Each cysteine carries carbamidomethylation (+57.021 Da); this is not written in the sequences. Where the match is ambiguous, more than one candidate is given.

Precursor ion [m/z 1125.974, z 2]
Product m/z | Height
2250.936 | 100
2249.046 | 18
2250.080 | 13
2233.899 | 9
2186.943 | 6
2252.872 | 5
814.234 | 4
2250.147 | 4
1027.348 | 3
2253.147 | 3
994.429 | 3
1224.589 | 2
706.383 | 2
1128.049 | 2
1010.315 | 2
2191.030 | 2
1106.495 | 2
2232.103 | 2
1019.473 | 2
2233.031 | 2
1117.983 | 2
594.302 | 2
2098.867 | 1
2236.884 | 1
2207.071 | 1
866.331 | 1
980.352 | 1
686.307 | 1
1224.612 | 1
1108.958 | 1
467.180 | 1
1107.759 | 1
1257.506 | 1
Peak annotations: 706.383 y(6)+; 1224.589 y(10)+; 814.234 b(6)+; 1027.348 b(8)+ +NV; 1010.315 b(8)-NH3+; 2250.936 precursor+
Possible sequences:
1. M(+15.99)MCNNM(+15.99)NVEQNFLDMISK	20%
2. MM(+15.99)CNNM(+15.99)NVEQNFLDMISK	20%
3. M(+15.99)M(+15.99)CNNMNVEQNFLDMISK	15%
Positional isomers that this scan does not fully resolve.

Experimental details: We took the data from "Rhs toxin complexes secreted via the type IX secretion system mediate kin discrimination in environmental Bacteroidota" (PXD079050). Source species: Chryseobacterium nematophagum. Overnight culture supernatants were filtered and proteins precipitated with TCA, then digested with trypsin by FASP. Peptides were run by nanoLC on a C18 Aurora column coupled to a timsTOF HT in DDA-PASEF mode. Experimental condition: material: culture supernatant (secreted proteins); time: overnight culture; extract: TCA precipitation. The sample was digested using trypsin. The mass spectrometer was timsTOF HT.